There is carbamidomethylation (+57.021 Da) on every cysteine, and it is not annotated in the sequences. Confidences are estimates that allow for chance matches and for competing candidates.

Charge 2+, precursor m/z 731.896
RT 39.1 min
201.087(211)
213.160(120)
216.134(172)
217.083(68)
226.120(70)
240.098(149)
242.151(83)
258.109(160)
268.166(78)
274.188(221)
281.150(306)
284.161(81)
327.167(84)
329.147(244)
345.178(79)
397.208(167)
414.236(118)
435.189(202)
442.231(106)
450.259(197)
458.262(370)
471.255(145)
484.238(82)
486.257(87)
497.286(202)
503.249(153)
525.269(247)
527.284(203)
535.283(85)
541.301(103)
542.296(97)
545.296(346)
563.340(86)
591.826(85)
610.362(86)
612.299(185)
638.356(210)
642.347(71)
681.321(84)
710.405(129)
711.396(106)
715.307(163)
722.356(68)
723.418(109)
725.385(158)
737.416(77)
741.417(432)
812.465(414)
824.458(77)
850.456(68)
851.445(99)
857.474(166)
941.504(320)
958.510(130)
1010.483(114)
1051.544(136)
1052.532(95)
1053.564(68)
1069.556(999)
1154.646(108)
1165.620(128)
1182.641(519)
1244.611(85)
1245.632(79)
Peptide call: SKELSPVAEQLVY
Match confidence: almost certain, 99%
PTMs: none
Molecular formula: C66H107N15O22
Monoisotopic mass: 1461.7715 Da
Matched intensity: 65%
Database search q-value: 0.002
Source protein: Apolipophorin isoform X1 (LOC113521068, A0A6J1X726)
Cleavage: one end was not made by the enzyme
Order not shown by the fragments: S1-K2, V12-Y13
Annotation:
201.087(211) int(AE)
213.160(120) int(LV)
216.134(172) b2
217.083(68) unknown
226.120(70) unknown
240.098(149) int(EQ-H2O)
242.151(83) int(QL)
258.109(160) int(EQ)
268.166(78) int(PVA)
274.188(221) unknown
281.150(306) y2
284.161(81) int(SPV)
327.167(84) b3-H2O
329.147(244) int(AEQ)
345.178(79) b3
397.208(167) int(PVAE)
414.236(118) unknown
435.189(202) unknown
442.231(106) int(AEQL)
450.259(197) unknown
458.262(370) b4
471.255(145) b9^2
484.238(82) unknown
486.257(87) unknown
497.286(202) unknown
503.249(153) unknown
525.269(247) int(PVAEQ)
527.284(203) b5-H2O
535.283(85) b10^2
541.301(103) unknown
542.296(97) unknown
545.296(346) b5
563.340(86) unknown
591.826(85) b11^2
610.362(86) unknown
612.299(185) unknown
638.356(210) int(PVAEQL)
642.347(71) b6
681.321(84) unknown
710.405(129) unknown
711.396(106) unknown
715.307(163) unknown
722.356(68) unknown
723.418(109) unknown
725.385(158) unknown
737.416(77) unknown
741.417(432) b7
812.465(414) b8
824.458(77) unknown
850.456(68) unknown
851.445(99) unknown
857.474(166) unknown
941.504(320) b9
958.510(130) unknown
1010.483(114) unknown
1051.544(136) b10-H2O
1052.532(95) b10-NH3
1053.564(68) unknown
1069.556(999) b10
1154.646(108) a11
1165.620(128) b11-NH3
1182.641(519) b11
1244.611(85) unknown
1245.632(79) unknown

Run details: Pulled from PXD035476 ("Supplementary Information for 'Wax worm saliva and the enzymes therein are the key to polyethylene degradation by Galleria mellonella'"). Sample species: Galleria mellonella. Recorded for this sample: material: saliva; time: larva; medium: beeswax. The protease used was trypsin. Tandem mass spectra were obtained on Q Exactive HF.